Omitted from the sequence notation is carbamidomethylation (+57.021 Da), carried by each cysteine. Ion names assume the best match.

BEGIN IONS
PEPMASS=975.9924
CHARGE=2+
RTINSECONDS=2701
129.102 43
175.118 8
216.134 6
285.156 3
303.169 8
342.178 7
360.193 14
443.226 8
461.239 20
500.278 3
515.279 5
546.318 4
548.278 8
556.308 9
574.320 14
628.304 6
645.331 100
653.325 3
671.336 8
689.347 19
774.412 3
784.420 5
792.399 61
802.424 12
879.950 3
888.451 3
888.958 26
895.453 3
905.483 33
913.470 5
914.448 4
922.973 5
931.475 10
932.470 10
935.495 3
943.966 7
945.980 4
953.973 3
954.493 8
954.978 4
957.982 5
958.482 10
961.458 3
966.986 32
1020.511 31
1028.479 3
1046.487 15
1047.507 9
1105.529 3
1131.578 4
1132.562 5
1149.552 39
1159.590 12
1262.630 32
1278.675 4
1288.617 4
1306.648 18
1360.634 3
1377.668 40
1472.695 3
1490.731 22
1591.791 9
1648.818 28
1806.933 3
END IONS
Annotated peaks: 175.118 y1, 548.278 y5, 645.331 y6, 792.399 y7, 905.483 y8, 1020.511 y9, 1149.552 y10, 1262.630 y11, 1377.668 y12, 888.958 y16²⁺, 932.470 y17²⁺, 303.169 b3, 360.193 b4, 461.239 b5, 574.320 b6, 689.347 b7, 802.424 b8, 931.475 b9, 1046.487 b10, 1159.590 b11, 1306.648 b12, 1490.731 b14, 1591.791 b15, 1648.818 b16, 628.304 y6-NH3, 888.451 y8-NH3, 1360.634 y12-NH3, 879.950 y16-H2O²⁺, 285.156 b3-H2O, 342.178 b4-H2O, 443.226 b5-H2O, 556.308 b6-H2O, 671.336 b7-H2O, 784.420 b8-H2O, 913.470 b9-H2O, 914.448 b9-NH3, 1028.479 b10-H2O, 1288.617 b12-H2O, 966.986 p-H2O²⁺, 216.134 int SK
Proposed sequence: SSKGTLDLEDIFPSTGQR
Estimated probability: 99%
PTMs: none
Elemental formula: C83H135N23O31
Mass error: +0.4 ppm
Intensity explained: 83%
Bond coverage: 17 of 17
Order not shown by the fragments: none

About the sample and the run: Sample details: run type: standard. Fragmentation was done with HCD. Origin: chemical peptide synthesis.